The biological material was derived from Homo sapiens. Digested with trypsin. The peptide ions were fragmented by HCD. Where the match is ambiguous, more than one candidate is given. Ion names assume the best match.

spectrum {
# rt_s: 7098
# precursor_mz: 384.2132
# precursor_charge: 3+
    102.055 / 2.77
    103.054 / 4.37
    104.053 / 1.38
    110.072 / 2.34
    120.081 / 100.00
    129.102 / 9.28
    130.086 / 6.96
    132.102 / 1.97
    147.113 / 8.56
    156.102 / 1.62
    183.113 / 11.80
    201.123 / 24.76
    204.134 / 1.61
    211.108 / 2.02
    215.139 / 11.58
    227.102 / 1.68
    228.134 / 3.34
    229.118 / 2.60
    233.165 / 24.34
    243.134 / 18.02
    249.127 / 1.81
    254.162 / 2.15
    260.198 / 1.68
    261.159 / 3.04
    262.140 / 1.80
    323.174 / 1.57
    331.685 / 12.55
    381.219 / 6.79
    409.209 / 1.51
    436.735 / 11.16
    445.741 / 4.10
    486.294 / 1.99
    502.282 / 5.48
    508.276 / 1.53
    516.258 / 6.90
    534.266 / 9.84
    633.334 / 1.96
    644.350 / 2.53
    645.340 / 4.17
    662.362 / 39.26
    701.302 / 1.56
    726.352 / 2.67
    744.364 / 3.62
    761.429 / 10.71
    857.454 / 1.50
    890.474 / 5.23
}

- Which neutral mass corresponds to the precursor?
  Computed: 1149.618 Da. Method: (m/z − 1.00728) × 3.

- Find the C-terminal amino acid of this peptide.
  Lysine (K).

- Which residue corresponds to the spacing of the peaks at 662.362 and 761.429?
  The spacing of 99.067 matches valine (V), whose residue mass is 99.068.

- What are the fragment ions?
  y1	147.11
y2	262.14
y3	409.21
y5	662.36
y5++	331.69
y6	761.43
y6++	381.22
y7	890.47
y7++	445.74
y8++	502.28
b2	261.16
y1-H2O	129.10
y1-NH3	130.09
y5-H2O	644.35
y5-NH3	645.34
y5-NH3++	323.17
b7-NH3++	436.74
a2	233.17
internal-EV-CO	201.12
internal-EV-H2O	211.11
internal-LE-CO	215.14
internal-EV	229.12
internal-LE	243.13
internal-PR	254.16
internal-PRFD	516.26
Imm-E	102.06
Imm-F	120.08

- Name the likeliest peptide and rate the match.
  FLEVPRFDK (firm)

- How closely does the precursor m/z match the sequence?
  Taking 384.2134 as the calculated m/z, the error equals -0.4 ppm.

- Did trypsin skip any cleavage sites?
  Cleavage did not occur after R6; the total is 1.

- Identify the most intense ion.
  The peak at m/z 120.081 is Imm-F: the immonium ion of phenylalanine.

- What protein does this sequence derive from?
  Serine-protein kinase ATM (ATM, Q13315), residues 1774 to 1782.